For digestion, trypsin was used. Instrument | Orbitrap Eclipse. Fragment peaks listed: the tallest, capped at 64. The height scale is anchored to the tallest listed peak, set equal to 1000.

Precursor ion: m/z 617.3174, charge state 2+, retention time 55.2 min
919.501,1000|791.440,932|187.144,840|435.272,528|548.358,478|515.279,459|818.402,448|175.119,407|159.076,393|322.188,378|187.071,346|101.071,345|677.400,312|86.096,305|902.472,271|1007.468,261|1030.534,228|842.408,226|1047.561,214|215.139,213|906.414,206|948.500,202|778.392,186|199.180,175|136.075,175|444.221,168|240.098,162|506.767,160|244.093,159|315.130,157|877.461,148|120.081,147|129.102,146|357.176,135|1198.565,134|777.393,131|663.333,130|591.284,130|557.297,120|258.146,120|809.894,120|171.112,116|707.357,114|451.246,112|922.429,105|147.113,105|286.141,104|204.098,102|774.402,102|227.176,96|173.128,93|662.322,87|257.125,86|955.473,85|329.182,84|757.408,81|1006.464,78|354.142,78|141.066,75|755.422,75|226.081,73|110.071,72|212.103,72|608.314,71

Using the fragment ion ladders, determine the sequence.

With a charge of 2+, the precursor at m/z 617.3174 amounts to 1232.620 Da as a neutral molecule.

Starting from water plus a proton (19.018), the y series reads from the C-terminus:
y1 175.119: +156.101 = R
y2 322.188: +147.069 = F
y3 435.272: +113.084 = L/I
y4 548.358: +113.086 = L/I
y5 677.400: +129.042 = E
y6 791.440: +114.040 = N
y7 919.501: +128.061 = Q
y8 1047.561: +128.060 = Q
Taking the last y ion from MH+ leaves 186.07 = a gap, perhaps W, or A + D, or E + G

Series: b; read from: N-terminus; start: a proton (1.007):
b ion 187.071: +186.064 = a gap, perhaps W, or A + D, or E + G
b ion 315.130: +128.059 = Q

Partial sequence: {186.064}QQNELLFR. Each L may be isoleucine.

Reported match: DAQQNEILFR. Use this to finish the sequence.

DA weighs 186.064, for the gap of 186.064.
The whole peptide comes to 1232.615 Da, against 1232.620 measured.

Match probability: 99%
Peak identities: 86.10 (Imm-L/I), 101.07 (Imm-Q), 120.08 (Imm-F), 159.08 (a2), 175.12 (y1), 187.07 (b2), 199.18 (internal-IL-28), 226.08 (internal-NE-18), 227.18 (internal-IL), 244.09 (internal-NE), 257.13 (internal-QQ), 315.13 (b3), 322.19 (y2), 357.18 (internal-NEI), 435.27 (y3), 451.25 (y7-18(2+)), 515.28 (y8-18(2+)), 548.36 (y4), 608.31 (p-18(2+)), 677.40 (y5), 791.44 (y6), 902.47 (y7-17), 919.50 (y7), 1030.53 (y8-17), 1047.56 (y8)